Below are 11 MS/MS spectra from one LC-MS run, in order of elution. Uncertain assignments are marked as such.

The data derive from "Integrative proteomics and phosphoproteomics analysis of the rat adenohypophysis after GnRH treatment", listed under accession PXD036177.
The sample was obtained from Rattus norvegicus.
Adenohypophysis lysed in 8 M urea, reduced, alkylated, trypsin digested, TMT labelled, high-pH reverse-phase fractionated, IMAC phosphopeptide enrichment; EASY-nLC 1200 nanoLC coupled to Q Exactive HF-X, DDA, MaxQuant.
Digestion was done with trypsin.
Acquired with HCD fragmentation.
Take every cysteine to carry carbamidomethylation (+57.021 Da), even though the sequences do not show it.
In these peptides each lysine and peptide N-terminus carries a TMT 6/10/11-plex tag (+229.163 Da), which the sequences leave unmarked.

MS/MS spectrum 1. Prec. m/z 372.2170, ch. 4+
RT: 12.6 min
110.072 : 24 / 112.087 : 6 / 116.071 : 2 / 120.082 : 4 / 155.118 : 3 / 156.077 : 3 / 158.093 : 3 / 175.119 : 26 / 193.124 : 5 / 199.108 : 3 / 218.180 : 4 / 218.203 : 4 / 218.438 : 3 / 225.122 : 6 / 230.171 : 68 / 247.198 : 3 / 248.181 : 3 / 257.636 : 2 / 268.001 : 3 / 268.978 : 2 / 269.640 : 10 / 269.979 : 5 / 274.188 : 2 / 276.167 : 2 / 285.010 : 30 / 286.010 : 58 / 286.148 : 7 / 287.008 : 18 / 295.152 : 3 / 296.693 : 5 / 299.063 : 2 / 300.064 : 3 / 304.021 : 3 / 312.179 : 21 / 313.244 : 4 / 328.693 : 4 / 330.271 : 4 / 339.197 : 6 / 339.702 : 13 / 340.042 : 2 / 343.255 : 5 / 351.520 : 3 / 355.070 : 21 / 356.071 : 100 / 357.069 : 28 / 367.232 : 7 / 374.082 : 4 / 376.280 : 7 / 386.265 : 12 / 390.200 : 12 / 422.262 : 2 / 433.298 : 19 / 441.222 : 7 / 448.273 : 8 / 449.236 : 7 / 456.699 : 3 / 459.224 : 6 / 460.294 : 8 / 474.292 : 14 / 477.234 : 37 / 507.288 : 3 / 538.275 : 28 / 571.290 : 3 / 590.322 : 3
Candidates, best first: {"CSLKPEHR isolated at M+1": "99%"}
Mods: only the fixed ones
Matched peaks: intact tag = 230.17, b2 = 477.23, y4 = 538.28, y1 = 175.12, immonium H = 110.07, y2 = 312.18, b4 2+ = 474.29, b1 = 390.20, y4 2+ = 269.64, y5 2+ = 448.27, a2 = 449.24, y3 = 441.22, b2-H2O = 459.22, immonium R-NH3 = 112.09, y1-NH3 = 158.09, b3 = 590.32, y2-NH3 = 295.15

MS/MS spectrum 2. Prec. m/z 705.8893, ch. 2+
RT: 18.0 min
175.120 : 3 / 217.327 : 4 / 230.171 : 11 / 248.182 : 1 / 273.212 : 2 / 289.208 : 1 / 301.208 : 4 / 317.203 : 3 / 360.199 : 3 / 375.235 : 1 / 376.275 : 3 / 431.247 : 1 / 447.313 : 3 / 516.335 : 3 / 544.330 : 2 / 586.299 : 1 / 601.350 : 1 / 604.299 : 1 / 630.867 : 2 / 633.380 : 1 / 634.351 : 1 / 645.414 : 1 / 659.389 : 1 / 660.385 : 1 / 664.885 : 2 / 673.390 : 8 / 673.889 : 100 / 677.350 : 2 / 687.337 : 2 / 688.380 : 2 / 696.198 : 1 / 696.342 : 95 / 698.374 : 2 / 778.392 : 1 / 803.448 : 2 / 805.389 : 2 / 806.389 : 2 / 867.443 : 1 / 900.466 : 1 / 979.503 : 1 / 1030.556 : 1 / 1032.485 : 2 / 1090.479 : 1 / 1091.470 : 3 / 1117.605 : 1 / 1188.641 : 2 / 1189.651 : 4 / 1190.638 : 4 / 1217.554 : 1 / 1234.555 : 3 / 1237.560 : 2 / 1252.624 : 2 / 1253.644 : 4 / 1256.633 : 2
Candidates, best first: {"SGGIGSM[Oxidation]EAK": "90%"}
Mods: oxidation on M7
Matched peaks: p-CH4SO 2+ = 673.89, intact tag = 230.17, y1 = 376.28, y2 = 447.31, a4 = 516.34, b1 = 317.20, b4 = 544.33, y6-CH4SO = 803.45, b6 = 688.38, a6 = 660.39, a1 = 289.21, b3 = 431.25, y4-CH4SO = 659.39, y6 = 867.44, b8-CH4SO = 900.47, b5 = 601.35

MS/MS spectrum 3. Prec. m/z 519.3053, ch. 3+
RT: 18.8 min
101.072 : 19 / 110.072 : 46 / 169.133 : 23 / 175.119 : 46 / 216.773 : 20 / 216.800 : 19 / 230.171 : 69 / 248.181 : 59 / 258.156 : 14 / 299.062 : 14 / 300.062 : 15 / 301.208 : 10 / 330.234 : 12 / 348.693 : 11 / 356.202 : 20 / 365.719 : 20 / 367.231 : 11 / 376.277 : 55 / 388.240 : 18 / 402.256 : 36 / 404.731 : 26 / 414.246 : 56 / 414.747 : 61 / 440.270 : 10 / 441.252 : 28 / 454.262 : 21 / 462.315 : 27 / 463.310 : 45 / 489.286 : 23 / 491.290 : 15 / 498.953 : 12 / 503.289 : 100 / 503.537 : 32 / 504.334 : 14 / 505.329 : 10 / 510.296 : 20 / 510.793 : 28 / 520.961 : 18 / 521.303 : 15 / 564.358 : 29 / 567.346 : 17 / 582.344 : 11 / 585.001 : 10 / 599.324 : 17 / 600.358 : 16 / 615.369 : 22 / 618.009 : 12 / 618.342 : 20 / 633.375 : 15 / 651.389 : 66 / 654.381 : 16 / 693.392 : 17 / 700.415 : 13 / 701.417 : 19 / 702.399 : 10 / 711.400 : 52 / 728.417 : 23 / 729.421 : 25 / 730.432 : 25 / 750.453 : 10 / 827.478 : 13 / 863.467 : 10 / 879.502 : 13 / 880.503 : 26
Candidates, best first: {"TAPTQPPEQK isolated at M+1": "98%"}
Mods: only the fixed ones
Matched peaks: intact tag = 230.17, y5 2+ iso1 = 414.75, y5 2+ = 414.25, y1 = 376.28, b2 = 402.26, y4 = 730.43, b5 iso1 = 729.42, b5 = 728.42, y3-H2O = 615.37, y4 2+ = 365.72, immonium Q = 101.07, b4 = 600.36, y3 = 633.38, y2 = 504.33, y5 = 827.48, b4-H2O = 582.34

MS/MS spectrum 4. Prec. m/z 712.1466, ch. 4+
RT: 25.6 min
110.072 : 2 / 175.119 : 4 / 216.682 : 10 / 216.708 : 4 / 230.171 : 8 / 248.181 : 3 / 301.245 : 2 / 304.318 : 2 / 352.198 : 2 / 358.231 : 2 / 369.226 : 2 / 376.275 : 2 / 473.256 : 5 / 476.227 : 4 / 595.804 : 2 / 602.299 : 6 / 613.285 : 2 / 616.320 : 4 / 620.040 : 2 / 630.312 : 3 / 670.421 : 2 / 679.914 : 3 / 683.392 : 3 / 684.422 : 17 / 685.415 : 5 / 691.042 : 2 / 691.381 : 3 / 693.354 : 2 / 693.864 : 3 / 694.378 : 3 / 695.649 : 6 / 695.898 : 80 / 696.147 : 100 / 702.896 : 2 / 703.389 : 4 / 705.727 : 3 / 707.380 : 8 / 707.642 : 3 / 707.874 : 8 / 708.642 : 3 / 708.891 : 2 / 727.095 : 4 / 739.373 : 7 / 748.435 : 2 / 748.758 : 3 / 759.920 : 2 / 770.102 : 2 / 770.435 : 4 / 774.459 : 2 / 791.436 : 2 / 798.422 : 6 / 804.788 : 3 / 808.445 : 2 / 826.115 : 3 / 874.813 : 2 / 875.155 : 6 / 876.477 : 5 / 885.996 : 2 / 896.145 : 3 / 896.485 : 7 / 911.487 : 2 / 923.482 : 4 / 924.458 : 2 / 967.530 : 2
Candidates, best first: {"QDEPVIVKPMP[Oxidation]GRPNTQNPPR isolated at M+1": "60%", "QDEPVIVKPM[Oxidation]PGRPNTQNPPR isolated at M+1": "20%"}
Matched peaks for the leading candidate: b8 2+ = 684.42, intact tag = 230.17, p-H2O 4+ = 707.38, y13 2+ = 739.37, b3 = 602.30, b5 = 798.42, b2 = 473.26, y8 = 923.48, y1 = 175.12, y11-H2O 2+ = 616.32, p-NH3 4+ = 707.64, b18 3+ = 826.12, y19 3+ = 791.44, b6 = 911.49, y3-NH3 = 352.20, y3 = 369.23, b1 = 358.23, y18 3+ = 748.44, y15 2+ = 967.53

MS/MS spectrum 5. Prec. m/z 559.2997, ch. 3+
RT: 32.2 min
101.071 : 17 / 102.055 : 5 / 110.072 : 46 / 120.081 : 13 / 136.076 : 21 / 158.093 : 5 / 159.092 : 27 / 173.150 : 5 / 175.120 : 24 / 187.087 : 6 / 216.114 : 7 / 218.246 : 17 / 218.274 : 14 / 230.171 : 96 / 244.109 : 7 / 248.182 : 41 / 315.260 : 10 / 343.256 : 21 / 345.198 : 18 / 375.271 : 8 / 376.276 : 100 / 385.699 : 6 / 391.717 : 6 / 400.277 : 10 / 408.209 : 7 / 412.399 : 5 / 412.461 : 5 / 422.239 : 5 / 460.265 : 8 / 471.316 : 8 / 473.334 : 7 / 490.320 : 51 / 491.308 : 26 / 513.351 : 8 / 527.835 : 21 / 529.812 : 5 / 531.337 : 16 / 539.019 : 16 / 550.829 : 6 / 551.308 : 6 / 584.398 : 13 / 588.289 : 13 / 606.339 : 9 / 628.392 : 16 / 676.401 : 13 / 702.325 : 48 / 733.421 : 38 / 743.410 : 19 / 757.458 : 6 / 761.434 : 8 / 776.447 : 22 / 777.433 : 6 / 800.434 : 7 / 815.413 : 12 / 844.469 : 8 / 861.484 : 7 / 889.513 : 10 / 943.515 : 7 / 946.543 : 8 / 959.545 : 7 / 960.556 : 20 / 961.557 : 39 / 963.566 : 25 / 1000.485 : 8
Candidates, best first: {"N[Deamidated]QDNLQGWNK": "98%"}
Mods: deamidation on N1
Matched peaks: y1 = 376.28, intact tag = 230.17, y2 = 490.32, b4 = 702.33, y4 = 733.42, immonium W = 159.09, b1 = 345.20, immonium Q = 101.07, b3 = 588.29, y3 = 676.40, b5 = 815.41, b7 = 1000.49, y5 = 861.48

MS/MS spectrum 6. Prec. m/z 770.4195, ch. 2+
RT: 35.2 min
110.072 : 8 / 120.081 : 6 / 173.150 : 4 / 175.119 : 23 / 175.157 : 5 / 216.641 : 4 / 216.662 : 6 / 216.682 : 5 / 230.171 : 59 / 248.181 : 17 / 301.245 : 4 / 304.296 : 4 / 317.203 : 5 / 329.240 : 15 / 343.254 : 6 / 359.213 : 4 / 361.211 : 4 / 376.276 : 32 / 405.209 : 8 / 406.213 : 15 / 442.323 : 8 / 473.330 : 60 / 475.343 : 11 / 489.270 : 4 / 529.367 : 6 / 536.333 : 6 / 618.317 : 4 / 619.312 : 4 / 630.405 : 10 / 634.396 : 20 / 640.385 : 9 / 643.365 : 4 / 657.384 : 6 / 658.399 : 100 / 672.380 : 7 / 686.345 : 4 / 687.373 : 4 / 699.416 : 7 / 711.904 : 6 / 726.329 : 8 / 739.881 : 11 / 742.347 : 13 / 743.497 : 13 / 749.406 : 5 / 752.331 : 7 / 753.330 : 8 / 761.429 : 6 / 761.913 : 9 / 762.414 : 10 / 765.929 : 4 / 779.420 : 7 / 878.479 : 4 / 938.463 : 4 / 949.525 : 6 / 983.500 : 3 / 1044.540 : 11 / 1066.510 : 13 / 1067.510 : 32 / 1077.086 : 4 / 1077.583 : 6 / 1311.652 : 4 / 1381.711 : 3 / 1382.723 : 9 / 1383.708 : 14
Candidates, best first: {"MQELYGDPK isolated at M+1": "98%"}
Mods: only the fixed ones
Matched peaks: y2 = 473.33, intact tag = 230.17, b7 iso1 = 1067.51, y1 = 376.28, b7 = 1066.51, b1 = 361.21, b3 = 618.32, b2 = 489.27

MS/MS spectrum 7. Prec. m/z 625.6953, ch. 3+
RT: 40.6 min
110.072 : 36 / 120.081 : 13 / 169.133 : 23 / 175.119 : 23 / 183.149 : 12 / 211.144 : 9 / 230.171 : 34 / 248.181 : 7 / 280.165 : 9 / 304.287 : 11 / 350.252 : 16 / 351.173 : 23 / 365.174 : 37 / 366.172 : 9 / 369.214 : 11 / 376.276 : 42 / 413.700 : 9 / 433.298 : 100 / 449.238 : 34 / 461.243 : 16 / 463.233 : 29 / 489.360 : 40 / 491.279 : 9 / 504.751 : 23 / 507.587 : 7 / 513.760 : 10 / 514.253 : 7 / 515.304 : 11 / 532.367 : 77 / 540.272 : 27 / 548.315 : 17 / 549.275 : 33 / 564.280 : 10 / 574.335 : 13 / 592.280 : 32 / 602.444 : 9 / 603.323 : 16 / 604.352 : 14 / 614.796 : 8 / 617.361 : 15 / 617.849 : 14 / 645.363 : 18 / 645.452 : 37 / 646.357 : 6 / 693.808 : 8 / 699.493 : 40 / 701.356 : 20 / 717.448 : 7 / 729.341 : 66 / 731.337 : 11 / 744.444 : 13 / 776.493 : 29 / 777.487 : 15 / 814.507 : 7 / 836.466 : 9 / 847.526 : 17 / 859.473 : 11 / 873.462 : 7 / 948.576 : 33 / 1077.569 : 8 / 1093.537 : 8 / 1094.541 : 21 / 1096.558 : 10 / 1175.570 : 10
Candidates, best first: {"SGSLAVDNSDPILK isolated at M+1": "99%"}
Mods: only the fixed ones
Matched peaks: y1 = 376.28, y2 = 489.36, y4 = 699.49, intact tag = 230.17, y4 2+ = 350.25, b6 = 744.44, b4 = 574.34, b7 = 859.47, b10 = 1175.57, y3 = 602.44

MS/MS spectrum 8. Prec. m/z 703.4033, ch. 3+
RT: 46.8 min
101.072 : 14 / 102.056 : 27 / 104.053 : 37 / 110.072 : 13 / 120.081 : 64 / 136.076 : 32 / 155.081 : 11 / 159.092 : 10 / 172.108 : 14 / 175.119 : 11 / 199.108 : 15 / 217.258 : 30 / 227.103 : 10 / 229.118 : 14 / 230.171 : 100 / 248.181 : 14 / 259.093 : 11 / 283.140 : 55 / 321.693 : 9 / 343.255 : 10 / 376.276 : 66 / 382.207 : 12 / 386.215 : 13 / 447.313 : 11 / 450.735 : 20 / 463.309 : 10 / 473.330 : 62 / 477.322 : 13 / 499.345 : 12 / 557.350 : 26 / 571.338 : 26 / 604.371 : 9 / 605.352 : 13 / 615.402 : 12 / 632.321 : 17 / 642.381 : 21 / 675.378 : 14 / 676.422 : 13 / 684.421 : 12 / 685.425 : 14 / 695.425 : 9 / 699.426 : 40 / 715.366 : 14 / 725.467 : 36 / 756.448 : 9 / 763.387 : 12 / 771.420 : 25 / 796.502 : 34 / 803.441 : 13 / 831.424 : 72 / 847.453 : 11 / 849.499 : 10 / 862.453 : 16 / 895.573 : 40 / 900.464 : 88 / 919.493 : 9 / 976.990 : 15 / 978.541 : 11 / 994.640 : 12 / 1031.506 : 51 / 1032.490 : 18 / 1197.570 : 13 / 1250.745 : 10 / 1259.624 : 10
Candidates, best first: {"ELCAQPGQVVAPGALLVR isolated at M+1": "90%"}
Mods: only the fixed ones
Matched peaks: intact tag = 230.17, b5 = 831.42, y9 = 895.57, y7 = 725.47, y8 = 796.50, immonium E = 102.06, b3 = 632.32, immonium Q = 101.07, y10 = 994.64, y1 = 175.12

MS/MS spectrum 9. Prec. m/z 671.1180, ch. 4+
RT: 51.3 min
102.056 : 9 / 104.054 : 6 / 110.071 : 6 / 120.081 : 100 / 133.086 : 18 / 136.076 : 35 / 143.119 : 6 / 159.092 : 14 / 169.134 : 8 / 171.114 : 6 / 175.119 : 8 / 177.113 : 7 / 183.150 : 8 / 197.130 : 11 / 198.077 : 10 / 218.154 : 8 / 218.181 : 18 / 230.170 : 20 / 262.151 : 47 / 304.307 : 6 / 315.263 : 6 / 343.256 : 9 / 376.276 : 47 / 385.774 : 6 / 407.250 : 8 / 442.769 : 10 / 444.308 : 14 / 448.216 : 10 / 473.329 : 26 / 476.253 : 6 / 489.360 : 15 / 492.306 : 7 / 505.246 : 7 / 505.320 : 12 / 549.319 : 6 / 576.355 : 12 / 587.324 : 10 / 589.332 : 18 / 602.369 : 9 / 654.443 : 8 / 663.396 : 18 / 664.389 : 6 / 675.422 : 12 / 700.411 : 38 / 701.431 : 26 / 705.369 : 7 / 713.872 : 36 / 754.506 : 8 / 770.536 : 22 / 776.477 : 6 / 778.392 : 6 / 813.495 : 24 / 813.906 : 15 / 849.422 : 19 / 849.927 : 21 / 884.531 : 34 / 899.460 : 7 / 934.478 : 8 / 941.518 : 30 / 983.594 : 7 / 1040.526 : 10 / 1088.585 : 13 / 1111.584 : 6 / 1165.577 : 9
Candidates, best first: {"LDEILAVAAEPTLRPDIADADSR isolated at M+1": "99%"}
Mods: only the fixed ones
Matched peaks: y2 = 262.15, b4 = 700.41, y13 2+ = 713.87, b6 = 884.53, b5 = 813.50, y16 2+ iso1 = 849.93, intact tag = 230.17, y16 2+ = 849.42, y15 2+ = 813.91, y4 = 448.22, b3 = 587.32, immonium E = 102.06, b1 = 343.26, y18 2+ = 934.48, y1 = 175.12, b7 = 983.59, a1 = 315.26, y14 2+ = 778.39, y13 3+ = 476.25

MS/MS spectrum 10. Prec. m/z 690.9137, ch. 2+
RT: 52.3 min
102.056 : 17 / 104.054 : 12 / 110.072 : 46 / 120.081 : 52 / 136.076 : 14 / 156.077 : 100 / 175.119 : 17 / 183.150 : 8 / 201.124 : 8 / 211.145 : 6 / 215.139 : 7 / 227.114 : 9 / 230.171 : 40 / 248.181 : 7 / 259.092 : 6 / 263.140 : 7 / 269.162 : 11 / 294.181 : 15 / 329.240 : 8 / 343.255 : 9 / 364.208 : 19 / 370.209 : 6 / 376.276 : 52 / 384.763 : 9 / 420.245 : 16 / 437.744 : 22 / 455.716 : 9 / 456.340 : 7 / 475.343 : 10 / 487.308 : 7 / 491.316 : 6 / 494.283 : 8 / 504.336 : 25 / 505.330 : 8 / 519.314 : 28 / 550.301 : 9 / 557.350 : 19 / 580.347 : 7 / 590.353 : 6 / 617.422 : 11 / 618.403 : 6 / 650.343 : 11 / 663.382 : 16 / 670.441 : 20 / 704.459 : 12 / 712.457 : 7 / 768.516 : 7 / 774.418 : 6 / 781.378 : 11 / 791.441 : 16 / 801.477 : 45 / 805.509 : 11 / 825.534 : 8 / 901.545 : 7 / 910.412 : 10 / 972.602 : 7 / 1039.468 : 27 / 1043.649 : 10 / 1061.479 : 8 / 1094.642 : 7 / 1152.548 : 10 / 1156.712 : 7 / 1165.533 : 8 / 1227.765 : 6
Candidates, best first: {"VLDIMPLTLH": "99%"}
Mods: only the fixed ones
Matched peaks: y1 = 156.08, immonium H = 110.07, b5 = 801.48, intact tag = 230.17, b4 = 670.44, b3 = 557.35, immonium M = 104.05, y2 = 269.16, b1 = 329.24, b8-H2O = 1094.64, y5 = 580.35, y3 = 370.21

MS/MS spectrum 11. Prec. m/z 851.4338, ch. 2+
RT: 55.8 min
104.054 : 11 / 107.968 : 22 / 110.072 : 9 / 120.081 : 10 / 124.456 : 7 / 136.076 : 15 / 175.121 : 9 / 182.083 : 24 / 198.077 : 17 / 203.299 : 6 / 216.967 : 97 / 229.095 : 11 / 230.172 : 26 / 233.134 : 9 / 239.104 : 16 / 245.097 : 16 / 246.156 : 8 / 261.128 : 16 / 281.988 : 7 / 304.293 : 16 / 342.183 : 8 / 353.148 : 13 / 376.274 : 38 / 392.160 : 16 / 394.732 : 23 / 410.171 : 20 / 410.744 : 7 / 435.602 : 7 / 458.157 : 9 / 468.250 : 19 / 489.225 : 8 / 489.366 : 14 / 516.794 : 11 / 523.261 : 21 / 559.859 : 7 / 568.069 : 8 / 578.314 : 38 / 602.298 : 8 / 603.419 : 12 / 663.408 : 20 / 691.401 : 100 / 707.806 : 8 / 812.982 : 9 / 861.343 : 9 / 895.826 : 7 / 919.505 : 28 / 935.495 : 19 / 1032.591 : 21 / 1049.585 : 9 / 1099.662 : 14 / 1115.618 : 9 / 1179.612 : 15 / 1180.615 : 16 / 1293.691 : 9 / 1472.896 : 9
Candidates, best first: {"SFNLPMLM[Oxidation]LGGGGY": "85%", "SFNLPM[Oxidation]LMLGGGGY": "10%"}
Mods: oxidation on M8
Matched peaks for the leading candidate: b4 = 691.40, b3 = 578.31, b6 = 919.51, intact tag = 230.17, y1 = 182.08, b7 = 1032.59, y6 = 523.26, y5 = 410.17, a4 = 663.41, b8 iso1 = 1180.62, y2 = 239.10, immonium Y = 136.08, b8 = 1179.61, y4 = 353.15, GGGG internal = 229.10, immonium M = 104.05, immonium F = 120.08, b8-CH4SO = 1115.62, PMLM[Oxidation] internal = 489.23